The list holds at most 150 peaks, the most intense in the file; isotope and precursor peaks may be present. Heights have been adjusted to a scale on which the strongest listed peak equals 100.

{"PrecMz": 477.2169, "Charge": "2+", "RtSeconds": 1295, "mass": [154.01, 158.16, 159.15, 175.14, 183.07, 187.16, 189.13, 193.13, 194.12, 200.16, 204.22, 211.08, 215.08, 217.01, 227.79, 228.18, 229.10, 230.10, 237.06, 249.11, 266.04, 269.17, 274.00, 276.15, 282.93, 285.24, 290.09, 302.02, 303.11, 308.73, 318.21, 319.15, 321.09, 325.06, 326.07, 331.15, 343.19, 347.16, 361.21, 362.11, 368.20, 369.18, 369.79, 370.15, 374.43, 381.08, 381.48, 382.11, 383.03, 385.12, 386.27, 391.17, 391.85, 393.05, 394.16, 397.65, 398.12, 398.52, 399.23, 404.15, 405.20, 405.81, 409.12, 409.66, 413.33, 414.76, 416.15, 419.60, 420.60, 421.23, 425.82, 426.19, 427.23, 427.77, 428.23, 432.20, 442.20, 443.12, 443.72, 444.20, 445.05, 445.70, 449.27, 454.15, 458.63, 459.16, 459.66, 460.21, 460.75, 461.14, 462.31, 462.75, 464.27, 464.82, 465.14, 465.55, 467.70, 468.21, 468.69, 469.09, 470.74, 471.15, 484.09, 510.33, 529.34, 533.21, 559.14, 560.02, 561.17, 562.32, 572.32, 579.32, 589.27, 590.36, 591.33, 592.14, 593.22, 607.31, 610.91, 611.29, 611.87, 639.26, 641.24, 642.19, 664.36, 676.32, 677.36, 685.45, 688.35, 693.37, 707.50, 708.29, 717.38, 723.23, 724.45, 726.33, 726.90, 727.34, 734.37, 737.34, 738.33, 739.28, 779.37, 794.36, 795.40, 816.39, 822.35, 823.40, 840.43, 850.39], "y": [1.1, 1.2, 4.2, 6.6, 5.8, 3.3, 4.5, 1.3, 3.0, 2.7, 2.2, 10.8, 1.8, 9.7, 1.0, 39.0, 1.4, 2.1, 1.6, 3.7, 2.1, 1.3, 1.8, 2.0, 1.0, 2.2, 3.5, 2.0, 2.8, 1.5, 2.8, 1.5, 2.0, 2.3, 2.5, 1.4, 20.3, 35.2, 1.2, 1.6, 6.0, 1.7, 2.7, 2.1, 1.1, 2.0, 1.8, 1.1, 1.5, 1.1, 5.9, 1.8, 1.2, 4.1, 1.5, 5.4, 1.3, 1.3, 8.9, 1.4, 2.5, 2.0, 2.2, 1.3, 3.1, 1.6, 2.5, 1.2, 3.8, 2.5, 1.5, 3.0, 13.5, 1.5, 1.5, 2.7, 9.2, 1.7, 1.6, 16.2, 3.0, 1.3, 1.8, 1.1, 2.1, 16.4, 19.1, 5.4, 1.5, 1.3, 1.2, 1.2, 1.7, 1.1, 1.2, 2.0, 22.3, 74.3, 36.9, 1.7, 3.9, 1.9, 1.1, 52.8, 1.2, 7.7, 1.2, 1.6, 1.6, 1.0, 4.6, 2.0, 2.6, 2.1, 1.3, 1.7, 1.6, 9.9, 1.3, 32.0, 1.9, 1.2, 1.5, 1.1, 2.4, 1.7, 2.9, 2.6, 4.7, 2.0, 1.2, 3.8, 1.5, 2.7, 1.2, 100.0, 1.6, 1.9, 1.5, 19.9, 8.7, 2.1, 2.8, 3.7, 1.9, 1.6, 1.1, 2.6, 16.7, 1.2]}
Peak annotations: y1 175.14, y2 290.09, y3 347.16, y4 510.33, y5 611.29, y6 726.33, y7 840.43, b2 228.18, b3 343.19, b4 444.20, b5 607.31, b6 664.36, b7 779.37, y6-H2O 708.29, b2-NH3 211.08, b3-NH3 326.07, b4-H2O 426.19, b4-NH3 427.23, b5-H2O 589.27, a2 200.16, a5 579.32, prec-H2O(2+) 468.21, b4 M+1 445.05
Ranked matches: {"LNDTYGDR": "99%"}
Modified residues: none
Elemental formula: C39H60N12O16
Theoretical neutral mass: 952.4250 Da
Intensity explained: 53%
Protein's organism: Prymnesium parvum
Precursor neutral mass: 952.419 Da
Order not shown by the fragments: none

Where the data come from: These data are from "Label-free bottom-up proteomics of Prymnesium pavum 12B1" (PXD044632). organism=Prymnesium parvum. Recorded for this sample: strain: 12B1; material: lyophilized cell pellet; extract: tryptic peptides (urea/SDS lysate). Peptides were generated by digestion with trypsin. Note that the data were acquired on Orbitrap Fusion with CID fragmentation. Fragments were measured at unit resolution, so match them within 0.5 m/z.